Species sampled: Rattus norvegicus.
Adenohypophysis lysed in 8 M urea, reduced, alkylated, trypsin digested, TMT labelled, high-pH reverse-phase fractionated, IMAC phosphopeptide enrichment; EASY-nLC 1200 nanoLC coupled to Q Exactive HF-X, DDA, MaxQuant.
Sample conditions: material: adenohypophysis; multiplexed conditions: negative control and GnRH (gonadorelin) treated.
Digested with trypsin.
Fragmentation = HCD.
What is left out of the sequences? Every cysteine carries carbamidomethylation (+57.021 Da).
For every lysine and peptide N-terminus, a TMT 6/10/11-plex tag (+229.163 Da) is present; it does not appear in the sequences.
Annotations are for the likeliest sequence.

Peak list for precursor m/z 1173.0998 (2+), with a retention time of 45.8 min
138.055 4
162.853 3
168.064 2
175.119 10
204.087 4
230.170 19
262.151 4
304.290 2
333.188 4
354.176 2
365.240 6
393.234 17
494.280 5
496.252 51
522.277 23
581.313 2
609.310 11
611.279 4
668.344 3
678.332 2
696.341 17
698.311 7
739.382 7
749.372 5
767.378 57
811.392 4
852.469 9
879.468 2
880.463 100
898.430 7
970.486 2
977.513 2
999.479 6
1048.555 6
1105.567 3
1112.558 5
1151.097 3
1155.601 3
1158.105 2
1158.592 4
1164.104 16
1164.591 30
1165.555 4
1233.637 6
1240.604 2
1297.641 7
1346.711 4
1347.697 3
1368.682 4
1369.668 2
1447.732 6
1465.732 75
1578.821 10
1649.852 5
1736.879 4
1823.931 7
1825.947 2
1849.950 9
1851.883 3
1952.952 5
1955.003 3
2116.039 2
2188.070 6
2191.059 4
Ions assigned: 175.119 [y1 +R]; 262.151 [y2 +S]; 333.188 [y3 +A]; 496.252 [y4 +Y]; 611.279 [y5 +D]; 698.311 [y6 +S]; 811.392 [y7 +L]; 898.430 [y8 +S]; 999.479 [y9 +T]; 1112.558 [y10 +L]; 1240.604 [y11 +Q]; 1297.641 [y12 +G]; 1368.682 [y13 +A]; 1465.732 [y14 +P]; 1578.821 [y15 +L]; 1649.852 [y16 +A]; 1736.879 [y17 +S]; 1823.931 [y18 +S]; 1952.952 [y19 +E]; 393.234 [b1 +Y]; 522.277 [b2 +E]; 609.310 [b3 +S]; 696.341 [b4 +S]; 767.378 [b5 +A]; 880.463 [b6 +L]; 977.513 [b7 +P]; 1048.555 [b8 +A]; 1105.567 [b9 +G]; 1233.637 [b10 +Q]; 1346.711 [b11 +L]; 1849.950 [b16]; 1447.732 [y14-18]; 678.332 [b4-18]; 749.372 [b5-18]; 365.240 [a1]; 494.280 [a2]; 581.313 [a3]; 668.344 [a4]; 739.382 [a5]; 852.469 [a6]; 1164.104 [precursor-18^2+]; 1164.591 [precursor-17^2+]; 354.176 [int. PAGQ]; 230.170 [tag ion]
Top candidate: YESSALPAGQLTSLSDYASR (confidence 99%)
Modified residues: only the fixed ones
Molecular formula: C99[13C]4H162N25[15N]O36
Calculated mass: 2344.1750 Da
Protein: Heat shock protein 75 kDa, mitochondrial (Trap1, Q5XHZ0)
Position in protein: 472-491
Taxon: Rattus norvegicus
Stretches of unproven order: none